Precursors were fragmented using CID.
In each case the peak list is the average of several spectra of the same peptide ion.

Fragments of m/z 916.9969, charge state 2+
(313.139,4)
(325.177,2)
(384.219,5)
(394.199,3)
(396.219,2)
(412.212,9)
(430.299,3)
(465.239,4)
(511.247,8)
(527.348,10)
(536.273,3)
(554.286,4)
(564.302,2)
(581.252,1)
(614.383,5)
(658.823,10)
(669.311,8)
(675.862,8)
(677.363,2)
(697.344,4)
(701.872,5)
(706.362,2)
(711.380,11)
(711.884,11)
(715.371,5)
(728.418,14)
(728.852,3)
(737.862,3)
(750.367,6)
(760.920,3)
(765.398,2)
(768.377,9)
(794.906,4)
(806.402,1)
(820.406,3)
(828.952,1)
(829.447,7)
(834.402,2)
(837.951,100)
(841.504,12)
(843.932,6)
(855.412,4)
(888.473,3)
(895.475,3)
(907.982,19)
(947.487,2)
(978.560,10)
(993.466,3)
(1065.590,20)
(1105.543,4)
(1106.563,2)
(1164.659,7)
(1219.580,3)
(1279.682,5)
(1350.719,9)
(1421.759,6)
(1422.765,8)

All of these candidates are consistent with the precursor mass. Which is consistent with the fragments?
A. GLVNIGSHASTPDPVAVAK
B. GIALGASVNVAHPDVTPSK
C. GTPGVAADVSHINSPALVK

Best fit: C
Count the b and y ions that match: 4 for A, 6 for B and 25 for C.

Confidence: firm
Peaks accounted for:
| m/z | ion |
|---|---|
| 325.18 | internal PGVA |
| 384.22 | a5 |
| 394.20 | b5-18 |
| 396.22 | internal PGVAA |
| 412.21 | b5 |
| 430.30 | y4 |
| 465.24 | b6-18 |
| 511.25 | internal PGVAAD |
| 527.35 | y5 |
| 536.27 | b7-18 |
| 554.29 | b7 |
| 614.38 | y6 |
| 669.31 | b8 |
| 675.86 | y13^2 |
| 711.38 | y14^2 |
| 711.88 | y14^2+i |
| 728.42 | y7 |
| 728.85 | b16-18^2 |
| 737.86 | b16^2 |
| 750.37 | b9-18 |
| 760.92 | y15^2 |
| 768.38 | b9 |
| 828.95 | y17-18^2 |
| 829.45 | y17-17^2 |
| 837.95 | y17^2 |
| 841.50 | y8 |
| 843.93 | b18^2 |
| 855.41 | b10 |
| 888.47 | y18^2 |
| 907.98 | precursor-18^2 |
| 978.56 | y9 |
| 1065.59 | y10 |
| 1105.54 | b12 |
| 1106.56 | b12+i |
| 1164.66 | y11 |
| 1219.58 | b13 |
| 1279.68 | y12 |
| 1350.72 | y13 |
| 1421.76 | y14 |
| 1422.77 | y14+i |